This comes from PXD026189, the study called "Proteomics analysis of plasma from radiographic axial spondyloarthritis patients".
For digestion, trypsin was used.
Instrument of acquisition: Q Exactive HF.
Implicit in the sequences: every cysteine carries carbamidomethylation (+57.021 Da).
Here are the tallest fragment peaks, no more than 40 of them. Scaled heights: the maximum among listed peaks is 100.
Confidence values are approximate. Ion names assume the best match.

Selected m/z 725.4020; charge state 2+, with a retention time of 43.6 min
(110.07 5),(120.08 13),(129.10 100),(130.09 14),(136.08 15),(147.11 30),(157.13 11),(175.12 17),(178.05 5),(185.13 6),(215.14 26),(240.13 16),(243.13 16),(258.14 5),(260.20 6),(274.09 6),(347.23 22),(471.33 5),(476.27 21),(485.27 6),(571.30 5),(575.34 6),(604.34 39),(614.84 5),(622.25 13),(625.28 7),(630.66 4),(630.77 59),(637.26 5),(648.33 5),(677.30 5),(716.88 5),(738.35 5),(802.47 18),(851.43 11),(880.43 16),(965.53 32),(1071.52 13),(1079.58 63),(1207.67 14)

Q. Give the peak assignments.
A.
147.11 y1
260.20 y2
347.23 y3
476.27 y4
575.34 y5
802.47 y7
965.53 y8
1079.58 y9
1207.67 y10
604.34 y10++
243.13 b2
485.27 b4
648.33 b5
129.10 y1-H2O
130.09 y1-NH3
215.14 a2
716.88 precursor-NH3++
240.13 int. EK-H2O
258.14 int. EK
136.08 Y immonium

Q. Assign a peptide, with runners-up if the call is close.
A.
1. LEKNYNLVESLK: 99%